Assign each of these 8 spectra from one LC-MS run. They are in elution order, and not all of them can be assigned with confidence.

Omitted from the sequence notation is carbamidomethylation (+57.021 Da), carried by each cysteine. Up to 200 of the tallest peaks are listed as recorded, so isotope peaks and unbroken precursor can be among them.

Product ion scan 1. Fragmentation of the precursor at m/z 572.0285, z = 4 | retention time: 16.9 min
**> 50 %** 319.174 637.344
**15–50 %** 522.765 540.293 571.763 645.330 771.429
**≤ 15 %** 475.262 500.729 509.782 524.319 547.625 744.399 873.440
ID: VTENGGSPQGIKS(ph)PSKPPGPNR at M+1
Estimated probability: 45%
Close rivals: VT(ph)EN(deam)GGSPQGIKSPSKPPGPNR (5%); none of these (50%)
Ions assigned (best match):
ion	m/z
y5	540.293
y6	637.344
y6^2	319.174
y9^2	475.262
y10-H3PO4^2	509.782
y15-H3PO4^2	771.429
PQGIK internal	524.319

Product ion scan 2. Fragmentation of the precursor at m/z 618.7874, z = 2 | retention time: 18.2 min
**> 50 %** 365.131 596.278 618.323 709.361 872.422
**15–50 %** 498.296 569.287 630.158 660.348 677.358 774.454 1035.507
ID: NSYYIGKS(ph)PK
Estimated probability: 90%
Cleavages seen: 4 of 9
Species: Homo sapiens
Peptide ends: one end was not made by the enzyme
Ions assigned:
ion	m/z
y5	596.278
y6	709.361
y7	872.422
y8	1035.507
y5-H3PO4	498.296
y7-H3PO4	774.454

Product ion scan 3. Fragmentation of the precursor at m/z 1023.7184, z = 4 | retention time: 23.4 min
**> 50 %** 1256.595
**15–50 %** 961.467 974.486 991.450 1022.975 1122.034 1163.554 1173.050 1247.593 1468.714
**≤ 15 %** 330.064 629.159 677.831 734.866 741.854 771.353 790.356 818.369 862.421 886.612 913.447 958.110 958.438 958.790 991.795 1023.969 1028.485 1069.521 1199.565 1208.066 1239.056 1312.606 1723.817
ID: TQSEESRPQS(ph)LQQPATSTTETPASPAHTTPQTQSTSGR at M+1
Estimated probability: 15%
Close rivals: TQS(ph)EESRPQSLQQPATSTTETPASPAHTTPQTQSTSGR at M+1 (10%); TQSEES(ph)RPQSLQQPATSTTETPASPAHTTPQTQSTSGR at M+1 (10%); T(ph)QSEESRPQSLQQPATSTTETPASPAHTTPQTQSTSGR at M+1 (5%); none of these (60%)
Ions assigned (best match):
ion	m/z
y9	961.467
y11	1163.554
y14	1468.714
y14^2	734.866
y17	1723.817
y17^2	862.421
y22^2	1122.034
y24^2	1208.066
y25^2	1256.595
b7	818.369
b13^2	790.356
y13-NH3^2	677.831
y21-H2O^2	1069.521
y24-NH3^2	1199.565
y25-H2O^2	1247.593

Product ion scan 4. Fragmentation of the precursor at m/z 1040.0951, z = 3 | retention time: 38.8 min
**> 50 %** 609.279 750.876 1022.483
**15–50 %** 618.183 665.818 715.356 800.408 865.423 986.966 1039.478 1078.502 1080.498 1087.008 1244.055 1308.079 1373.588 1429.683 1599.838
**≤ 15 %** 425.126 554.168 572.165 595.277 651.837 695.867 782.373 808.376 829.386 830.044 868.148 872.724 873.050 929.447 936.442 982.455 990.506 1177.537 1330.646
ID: CGSGPVHISGQHLVAVEEDAES(ph)EDEEEE
Estimated probability: 90%
Cleavages seen: 11 of 27
Species: Homo sapiens
Peptide ends: one end was not made by the enzyme
Ions assigned:
ion	m/z
b8	808.376
b11	1080.498
b12^2	609.279
b13	1330.646
b13^2	665.818
b14	1429.683
b14^2	715.356
b15^2	750.876
b16	1599.838
b16^2	800.408
b18^2	929.447
b19^2	986.966
b20^2	1022.483
b21^2	1087.008
b21-NH3^2	1078.502
b25-H3PO4^2	1308.079

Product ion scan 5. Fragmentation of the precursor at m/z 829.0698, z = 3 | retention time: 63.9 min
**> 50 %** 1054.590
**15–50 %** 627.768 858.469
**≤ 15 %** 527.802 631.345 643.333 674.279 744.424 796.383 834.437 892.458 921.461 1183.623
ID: SSSAPN(deam)VHINT(ph)IEPVNIDDLIR
Estimated probability: 55%
Close rivals: SSSAPNVHINT(ph)IEPVNIDDLIR at M+1 (20%); SSSAPNVHIN(deam)T(ph)IEPVNIDDLIR (5%); none of these (20%)
Ions assigned (best match):
ion	m/z
y5	631.345
y6	744.424
y7	858.469
y9	1054.590
y9^2	527.802
y10	1183.623
y13^2	796.383
y15^2	921.461

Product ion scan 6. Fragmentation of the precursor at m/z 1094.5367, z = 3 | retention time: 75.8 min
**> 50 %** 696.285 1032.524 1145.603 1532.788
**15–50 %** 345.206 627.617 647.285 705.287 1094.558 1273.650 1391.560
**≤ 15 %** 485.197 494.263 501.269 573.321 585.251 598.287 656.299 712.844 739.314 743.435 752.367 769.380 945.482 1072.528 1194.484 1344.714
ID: DRSGS(ph)GPTQDLNTILLTSAQLSSDVAVETPK at M+1
Estimated probability: 35%
Close rivals: DRS(ph)GSGPTQDLNTILLTSAQLSSDVAVETPK at M+1 (35%); DRSGSGPT(ph)QDLNTILLTSAQLSSDVAVETPK at M+1 (20%)
Species: Homo sapiens
Ions assigned (best match):
ion	m/z
y5	573.321
y7	743.435
y9	945.482
y10	1032.524
y11	1145.603
y12	1273.650
y13	1344.714
y15	1532.788
b11	1194.484
b13^2	705.287
b13-H2O	1391.560
b13-H3PO4^2	656.299
b13-H2O^2	696.285
b14-H3PO4^2	712.844
b15-H3PO4^2	769.380

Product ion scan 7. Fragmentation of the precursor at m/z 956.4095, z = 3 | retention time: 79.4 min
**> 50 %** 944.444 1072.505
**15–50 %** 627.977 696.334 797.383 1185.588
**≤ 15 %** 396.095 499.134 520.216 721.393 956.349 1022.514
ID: S(ph)PMM(ox)PENAENEGDALLQFTAEFSSR
Estimated probability: 55%
Close rivals: S(ph)PM(ox)MPENAENEGDALLQFTAEFSSR (35%)
Species: Homo sapiens
Ions assigned (best match):
ion	m/z
y6	696.334
y7	797.383
y8	944.444
y9	1072.505
y10	1185.588
b3	396.095

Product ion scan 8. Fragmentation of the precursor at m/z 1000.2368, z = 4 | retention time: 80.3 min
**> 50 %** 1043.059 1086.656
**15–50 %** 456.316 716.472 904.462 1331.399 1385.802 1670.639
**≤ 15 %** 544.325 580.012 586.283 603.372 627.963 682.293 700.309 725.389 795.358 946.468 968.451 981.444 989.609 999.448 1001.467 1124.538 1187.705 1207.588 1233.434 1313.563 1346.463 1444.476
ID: ILLPS(ph)FQDSEDDDDILPNM(ox)DKNPTTPSSVIFPLVK at M+1
Estimated probability: 30%
Close rivals: ILLPSFQDS(ph)EDDDDILPNM(ox)DKNPTTPSSVIFPLVK at M+1 (25%); none of these (45%)
Ions assigned (best match):
ion	m/z
y4	456.316
y6	716.472
y9	989.609
y10	1086.656
y11	1187.705
y13	1385.802
b14	1670.639

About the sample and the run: The origin of the sample is Homo sapiens. Sample conditions: strain: P31/FUJ; material: acute myeloid leukaemia cell line cells; health: acute myeloid leukaemia; treatment: cytarabine; dose: 2 µM; time: 6 h; extract: phosphopeptide enrichment (TiO2). Digestion was done with trypsin. Instrument for these spectra: Q Exactive.